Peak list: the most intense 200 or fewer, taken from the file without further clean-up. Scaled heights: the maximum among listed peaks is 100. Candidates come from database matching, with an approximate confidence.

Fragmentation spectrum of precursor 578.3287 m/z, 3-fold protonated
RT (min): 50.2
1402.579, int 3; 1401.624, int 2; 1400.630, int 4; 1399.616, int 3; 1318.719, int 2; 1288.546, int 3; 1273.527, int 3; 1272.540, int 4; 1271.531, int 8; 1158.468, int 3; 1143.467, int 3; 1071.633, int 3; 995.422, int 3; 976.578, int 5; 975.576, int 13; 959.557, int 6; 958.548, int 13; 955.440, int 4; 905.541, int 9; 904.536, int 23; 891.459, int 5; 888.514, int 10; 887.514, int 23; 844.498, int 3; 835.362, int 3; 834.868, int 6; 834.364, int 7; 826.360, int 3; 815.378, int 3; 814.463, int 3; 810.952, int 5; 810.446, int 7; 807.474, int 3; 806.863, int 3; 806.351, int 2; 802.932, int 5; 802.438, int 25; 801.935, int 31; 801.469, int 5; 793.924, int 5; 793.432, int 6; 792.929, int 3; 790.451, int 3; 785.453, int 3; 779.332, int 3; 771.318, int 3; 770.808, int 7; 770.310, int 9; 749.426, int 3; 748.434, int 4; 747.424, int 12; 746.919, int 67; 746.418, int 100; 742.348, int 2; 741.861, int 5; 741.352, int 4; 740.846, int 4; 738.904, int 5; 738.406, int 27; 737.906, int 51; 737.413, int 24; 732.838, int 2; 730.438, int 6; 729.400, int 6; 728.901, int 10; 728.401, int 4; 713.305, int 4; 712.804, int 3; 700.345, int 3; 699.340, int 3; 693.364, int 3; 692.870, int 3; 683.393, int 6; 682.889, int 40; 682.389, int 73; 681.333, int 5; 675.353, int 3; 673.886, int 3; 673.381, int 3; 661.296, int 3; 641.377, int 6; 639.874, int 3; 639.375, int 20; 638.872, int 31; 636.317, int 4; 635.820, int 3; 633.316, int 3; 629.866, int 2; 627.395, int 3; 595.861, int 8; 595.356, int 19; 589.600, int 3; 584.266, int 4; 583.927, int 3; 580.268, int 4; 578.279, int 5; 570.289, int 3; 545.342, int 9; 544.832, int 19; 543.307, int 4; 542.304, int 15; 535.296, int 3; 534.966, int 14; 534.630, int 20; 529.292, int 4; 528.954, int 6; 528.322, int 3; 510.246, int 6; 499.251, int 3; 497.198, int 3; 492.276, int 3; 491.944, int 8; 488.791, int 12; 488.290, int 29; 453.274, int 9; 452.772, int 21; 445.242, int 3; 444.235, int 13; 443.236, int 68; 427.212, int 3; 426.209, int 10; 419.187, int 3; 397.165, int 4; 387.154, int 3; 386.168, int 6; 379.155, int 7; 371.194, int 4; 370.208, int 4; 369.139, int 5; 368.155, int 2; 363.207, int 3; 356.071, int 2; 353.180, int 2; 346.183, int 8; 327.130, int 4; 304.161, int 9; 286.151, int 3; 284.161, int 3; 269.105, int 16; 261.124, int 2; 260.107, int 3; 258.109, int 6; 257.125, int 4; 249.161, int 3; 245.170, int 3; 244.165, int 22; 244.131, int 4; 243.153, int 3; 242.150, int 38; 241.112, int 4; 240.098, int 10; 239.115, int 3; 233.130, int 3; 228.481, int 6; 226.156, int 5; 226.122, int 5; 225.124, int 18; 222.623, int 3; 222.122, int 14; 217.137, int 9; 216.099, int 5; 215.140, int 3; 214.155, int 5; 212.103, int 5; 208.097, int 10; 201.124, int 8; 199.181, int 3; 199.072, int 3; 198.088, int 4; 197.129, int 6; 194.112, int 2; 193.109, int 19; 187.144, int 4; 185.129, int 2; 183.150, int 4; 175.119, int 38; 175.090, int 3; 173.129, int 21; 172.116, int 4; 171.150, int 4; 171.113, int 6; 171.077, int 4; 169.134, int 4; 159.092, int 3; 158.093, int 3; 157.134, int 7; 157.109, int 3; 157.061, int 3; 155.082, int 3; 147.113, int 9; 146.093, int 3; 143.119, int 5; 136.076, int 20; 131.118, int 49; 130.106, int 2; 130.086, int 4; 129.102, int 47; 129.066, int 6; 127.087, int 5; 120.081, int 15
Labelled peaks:
  175.119 y1 +R
  904.536 y7
  452.772 y7^2
  975.576 y8 +A
  488.290 y8^2
  544.832 y9^2 +I
  595.356 y10^2 +T
  638.872 y11^2 +S
  682.389 y12^2 +S
  746.418 y13^2 +Q
  810.446 y14^2 +Q
  242.150 b2 +LQ
  370.208 b3 +Q
  157.109 y1-18
  158.093 y1-17
  528.322 y4-17
  627.395 y5-17
  790.451 y6-17
  887.514 y7-17
  958.548 y8-17
  1071.633 y9-17
  629.866 y11-18^2
  673.381 y12-18^2
  737.413 y13-18^2
  737.906 y13-17^2
  801.935 y14-17^2
  225.124 b2-17
  353.180 b3-17
  214.155 a2
  157.134 int(IA-28)
  173.129 int(VT-28)
  185.129 int(IA)
  187.144 int(TI-28)
  197.129 int(TI-18)
  198.088 int(QS-18)
  201.124 int(VT)
  215.140 int(TI)
  216.099 int(QS)
  233.130 int(PY-28)
  257.125 int(QQ)
  261.124 int(PY)
  445.242 int(IAPY)
  136.076 immonium Y
  243.153 b2 iso1
  453.274 y7^2 iso1
  488.791 y8^2 iso1
  595.861 y10^2 iso1
  639.375 y11^2 iso1
  639.874 y11^2 iso2
  673.886 y12-18^2 iso1
  682.889 y12^2 iso1
  683.393 y12^2 iso2
  738.406 y13-17^2 iso1
  738.904 y13-17^2 iso2
  746.919 y13^2 iso1
  747.424 y13^2 iso2
  802.438 y14-17^2 iso1
  810.952 y14^2 iso1
  888.514 y7-17 iso1
  905.541 y7 iso1
  959.557 y8-17 iso1
  976.578 y8 iso1
Ranked matches:
- LQQSSTIAPYVTLRR, 99%
Modified residues: none
Monoisotopic mass: 1731.9632 Da
Precursor error: +0.6 ppm
Bond coverage: 9 of 14
Source protein: Pleckstrin homology domain-containing family A member 7 (PLEKHA7, Q6IQ23)
Taxon: Homo sapiens

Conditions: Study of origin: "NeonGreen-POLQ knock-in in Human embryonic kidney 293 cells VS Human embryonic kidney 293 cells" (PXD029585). In terms of species, the sample is from Homo sapiens. Recorded for this sample: strain: HEK-293T; material: nuclear extract; extract: mNeonGreen-Trap immunoprecipitation. Proteins were subjected to digestion with trypsin. The peptide ions were fragmented by HCD; the mass spectrometer was Orbitrap Exploris 480.